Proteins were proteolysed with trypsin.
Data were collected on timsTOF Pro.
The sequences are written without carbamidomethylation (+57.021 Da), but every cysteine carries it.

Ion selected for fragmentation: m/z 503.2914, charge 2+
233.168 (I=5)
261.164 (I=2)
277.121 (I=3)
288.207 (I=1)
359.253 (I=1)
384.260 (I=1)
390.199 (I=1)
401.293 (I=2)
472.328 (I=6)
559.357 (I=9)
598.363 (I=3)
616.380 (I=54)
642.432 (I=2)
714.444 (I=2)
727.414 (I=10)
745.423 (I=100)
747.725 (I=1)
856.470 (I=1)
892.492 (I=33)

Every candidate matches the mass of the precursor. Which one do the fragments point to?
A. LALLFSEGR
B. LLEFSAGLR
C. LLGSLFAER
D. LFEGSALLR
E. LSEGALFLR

Option D. Matches (b and y ions) = 1 for A, 3 for B, 2 for C, 9 for D and 2 for E.

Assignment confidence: 99%
Assignments: y(2) (288.207), y(3) (401.293), y(4) (472.328), y(5) (559.357), y(6) (616.380), y(7) (745.423), y(8) (892.492), b(2) (261.164), b(3) (390.199), y(3)-NH3 (384.260), y(6)-H2O (598.363), y(7)-H2O (727.414), a(2) (233.168), int(FE) (277.121)